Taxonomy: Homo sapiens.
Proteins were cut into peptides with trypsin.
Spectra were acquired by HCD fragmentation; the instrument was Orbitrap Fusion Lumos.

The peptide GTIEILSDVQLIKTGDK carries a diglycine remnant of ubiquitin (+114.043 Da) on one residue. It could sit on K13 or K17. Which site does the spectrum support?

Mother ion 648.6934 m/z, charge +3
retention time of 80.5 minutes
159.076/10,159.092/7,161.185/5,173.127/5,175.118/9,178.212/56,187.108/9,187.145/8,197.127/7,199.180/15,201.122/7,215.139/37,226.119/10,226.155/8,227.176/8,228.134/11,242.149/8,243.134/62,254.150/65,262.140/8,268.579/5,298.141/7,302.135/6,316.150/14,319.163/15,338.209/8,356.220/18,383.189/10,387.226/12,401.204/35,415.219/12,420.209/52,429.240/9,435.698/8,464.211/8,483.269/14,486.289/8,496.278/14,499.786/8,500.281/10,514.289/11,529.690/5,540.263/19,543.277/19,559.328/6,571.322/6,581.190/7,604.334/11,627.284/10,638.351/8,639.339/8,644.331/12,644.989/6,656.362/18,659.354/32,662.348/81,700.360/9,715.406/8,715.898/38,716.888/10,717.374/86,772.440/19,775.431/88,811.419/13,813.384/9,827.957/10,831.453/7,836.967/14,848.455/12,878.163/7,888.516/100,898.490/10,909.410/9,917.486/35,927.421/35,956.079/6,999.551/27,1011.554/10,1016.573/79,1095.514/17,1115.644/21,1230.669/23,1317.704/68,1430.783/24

It sits on K13: GTIEILSDVQLIK(gg)TGDK. ion(s): y2 at 262.140, y3 at 319.163 and y4 at 420.209 | fits: K13 | does not fit: K17.

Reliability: 0.99
Fragment matches:
b2	159.08
int LS-CO	173.13
int TI-CO	187.15
int TI-H2O	197.13
int IL-CO	199.18
int LS	201.12
int TI	215.14
int IL	227.18
int VQ	228.13
int QL	242.15
int IE	243.13
b3-H2O	254.15
y2	262.14
int LSD-H2O	298.14
y3-NH3	302.14
int LSD	316.15
y3	319.16
int IEI-H2O	338.21
int IEI	356.22
b4-H2O	383.19
b4	401.20
int LSDV	415.22
y4	420.21
b5-H2O	496.28
y8-H2O^2	499.79
y8-NH3^2	500.28
b5	514.29
y5-H2O	644.33
y11^2	659.35
y5	662.35
y12^2	715.90
y13^2	772.44
y6	775.43
b8-H2O	811.42
y14-H2O^2	827.96
y14^2	836.97
y7	888.52
y8-NH3	999.55
y8	1016.57
y9	1115.64
y10	1230.67
y11	1317.70
y12	1430.78
Probably mixed in: HTAMVSWGGVSIPNSPFR, charge 3, m/z 648.33; its peaks: y1 175.12, b5 540.26, y6 717.37, y8 917.49, b9 927.42